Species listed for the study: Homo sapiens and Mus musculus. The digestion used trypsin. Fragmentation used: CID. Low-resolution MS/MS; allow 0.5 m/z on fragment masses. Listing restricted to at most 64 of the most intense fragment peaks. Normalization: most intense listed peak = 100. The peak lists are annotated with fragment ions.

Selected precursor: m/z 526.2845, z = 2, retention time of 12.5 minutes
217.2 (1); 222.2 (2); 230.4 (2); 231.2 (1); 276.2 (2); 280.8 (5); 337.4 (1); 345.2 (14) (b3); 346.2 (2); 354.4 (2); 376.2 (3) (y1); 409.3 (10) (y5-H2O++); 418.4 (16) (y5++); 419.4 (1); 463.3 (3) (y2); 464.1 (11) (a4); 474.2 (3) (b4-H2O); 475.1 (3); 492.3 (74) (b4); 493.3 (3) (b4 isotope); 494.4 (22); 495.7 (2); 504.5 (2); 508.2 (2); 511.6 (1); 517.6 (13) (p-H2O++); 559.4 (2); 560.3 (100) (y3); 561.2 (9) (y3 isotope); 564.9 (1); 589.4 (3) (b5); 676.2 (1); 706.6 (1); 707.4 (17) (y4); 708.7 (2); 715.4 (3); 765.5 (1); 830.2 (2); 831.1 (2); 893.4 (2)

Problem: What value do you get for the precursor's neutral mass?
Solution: In daltons, 1050.554, from (m/z − 1.00728) × 2.

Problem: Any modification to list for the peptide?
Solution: Yes, specifically a TMT 6/10/11-plex tag on K7.

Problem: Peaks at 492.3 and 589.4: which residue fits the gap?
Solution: A gap of 97.1 fits proline (P), residue mass 97.1.

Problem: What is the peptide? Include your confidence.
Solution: SEQFPSK(tmt) (99%)